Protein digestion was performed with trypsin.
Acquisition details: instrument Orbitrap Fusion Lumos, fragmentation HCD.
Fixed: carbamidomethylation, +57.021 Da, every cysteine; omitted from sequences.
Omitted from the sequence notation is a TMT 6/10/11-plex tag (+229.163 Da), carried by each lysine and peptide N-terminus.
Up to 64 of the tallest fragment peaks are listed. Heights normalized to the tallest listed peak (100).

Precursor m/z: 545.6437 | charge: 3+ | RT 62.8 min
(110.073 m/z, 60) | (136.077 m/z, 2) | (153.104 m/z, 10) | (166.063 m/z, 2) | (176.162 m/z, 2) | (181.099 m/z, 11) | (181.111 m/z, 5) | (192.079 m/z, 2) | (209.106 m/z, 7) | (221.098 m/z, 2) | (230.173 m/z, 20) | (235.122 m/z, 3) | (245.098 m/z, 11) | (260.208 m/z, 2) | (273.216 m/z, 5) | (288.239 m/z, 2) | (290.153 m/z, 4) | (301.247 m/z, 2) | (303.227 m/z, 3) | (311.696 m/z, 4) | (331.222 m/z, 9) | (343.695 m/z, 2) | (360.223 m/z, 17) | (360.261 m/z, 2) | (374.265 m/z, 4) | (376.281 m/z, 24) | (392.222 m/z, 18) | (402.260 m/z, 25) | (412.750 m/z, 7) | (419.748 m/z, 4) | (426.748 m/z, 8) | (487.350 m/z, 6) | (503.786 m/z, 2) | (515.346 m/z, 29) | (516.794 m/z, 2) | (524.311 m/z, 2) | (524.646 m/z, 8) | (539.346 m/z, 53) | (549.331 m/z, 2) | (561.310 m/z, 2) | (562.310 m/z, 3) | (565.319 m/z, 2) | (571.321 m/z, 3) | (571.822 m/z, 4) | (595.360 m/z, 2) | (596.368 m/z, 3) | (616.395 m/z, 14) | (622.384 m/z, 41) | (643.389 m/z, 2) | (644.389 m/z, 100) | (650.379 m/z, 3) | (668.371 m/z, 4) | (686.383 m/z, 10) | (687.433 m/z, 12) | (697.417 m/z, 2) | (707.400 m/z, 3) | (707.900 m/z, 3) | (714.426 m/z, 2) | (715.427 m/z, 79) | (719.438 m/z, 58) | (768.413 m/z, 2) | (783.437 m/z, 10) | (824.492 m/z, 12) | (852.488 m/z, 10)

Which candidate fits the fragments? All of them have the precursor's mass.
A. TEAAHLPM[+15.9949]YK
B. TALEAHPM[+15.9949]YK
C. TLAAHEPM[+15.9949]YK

Option B.

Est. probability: 99%
Fragment matches:
mz,ion
110.07,H immonium
136.08,Y immonium
181.11,int. AH-CO
209.11,int. AH
230.17,intact tag
235.12,int. HP
245.10,int. PM[+15.9949]
303.23,a1
311.70,y3-CH4SO++
331.22,b1
343.70,y3++
360.22,y4-CH4SO++
374.27,a2
376.28,y1
392.22,y4++
402.26,b2
426.75,b6++
487.35,a3
515.35,b3
524.31,precursor-CH4SO+++
539.35,y2
616.40,a4
622.38,y3-CH4SO
644.39,b4
668.37,y3-H2O
686.38,y3
687.43,a5
697.42,b5-H2O
715.43,b5
719.44,y4-CH4SO
783.44,y4
824.49,a6
852.49,b6